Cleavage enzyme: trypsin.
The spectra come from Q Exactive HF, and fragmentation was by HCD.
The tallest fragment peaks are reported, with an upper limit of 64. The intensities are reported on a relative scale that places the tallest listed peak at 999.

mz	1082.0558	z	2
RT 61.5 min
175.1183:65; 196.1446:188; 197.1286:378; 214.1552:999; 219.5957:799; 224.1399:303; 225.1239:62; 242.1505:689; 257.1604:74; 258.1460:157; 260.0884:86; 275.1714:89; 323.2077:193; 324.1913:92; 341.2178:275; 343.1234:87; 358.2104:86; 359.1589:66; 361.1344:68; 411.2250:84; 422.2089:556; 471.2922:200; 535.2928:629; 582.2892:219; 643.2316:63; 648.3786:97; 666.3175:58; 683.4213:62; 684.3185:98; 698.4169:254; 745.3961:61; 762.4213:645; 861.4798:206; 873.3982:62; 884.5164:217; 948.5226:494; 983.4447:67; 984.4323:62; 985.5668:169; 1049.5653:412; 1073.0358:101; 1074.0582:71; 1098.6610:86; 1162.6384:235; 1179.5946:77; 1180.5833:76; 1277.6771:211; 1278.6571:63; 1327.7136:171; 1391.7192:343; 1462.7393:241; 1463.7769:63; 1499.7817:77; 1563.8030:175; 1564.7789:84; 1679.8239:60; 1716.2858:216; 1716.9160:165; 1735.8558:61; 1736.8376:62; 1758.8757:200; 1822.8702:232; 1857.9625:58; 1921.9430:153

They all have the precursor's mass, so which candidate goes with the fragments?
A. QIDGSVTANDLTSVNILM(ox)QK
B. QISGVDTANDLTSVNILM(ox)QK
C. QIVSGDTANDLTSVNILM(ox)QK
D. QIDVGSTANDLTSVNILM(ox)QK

Answer: C
Match counts for b and y ions: 15 for A, 15 for B, 18 for C and 15 for D.

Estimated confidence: confident
Interpreted peaks: y2 +QK at 275.1714, y3 +M(ox) at 422.2089, y4 +L at 535.2928, y5 +I at 648.3786, y6 +N at 762.4213, y7 +V at 861.4798, y8 +S at 948.5226, y9 +T at 1049.5653, y10 +L at 1162.6384, y11 +D at 1277.6771, y12 +N at 1391.7192, y13 +A at 1462.7393, y14 +T at 1563.8030, y16 +GD at 1735.8558, y17 +S at 1822.8702, y18 +V at 1921.9430, b2 +QI at 242.1505, b3 +V at 341.2178, y2-H2O at 257.1604, y2-NH3 at 258.1460, y3-CH4SO at 358.2104, y4-CH4SO at 471.2922, y6-CH4SO at 698.4169, y6-NH3 at 745.3961, y8-CH4SO at 884.5164, y9-CH4SO at 985.5668, y12-CH4SO at 1327.7136, y17-CH4SO at 1758.8757, y18-CH4SO at 1857.9625, b2-H2O at 224.1399, b2-NH3 at 225.1239, b3-H2O at 323.2077, b3-NH3 at 324.1913, b4-NH3 at 411.2250, b6-H2O at 582.2892, b7-NH3 at 684.3185, b10-H2O at 983.4447, b10-NH3 at 984.4323, a2 at 214.1552, parent-H2O²⁺ at 1073.0358, internal SGD at 260.0884, internal VSGD at 359.1589, internal SGDT at 361.1344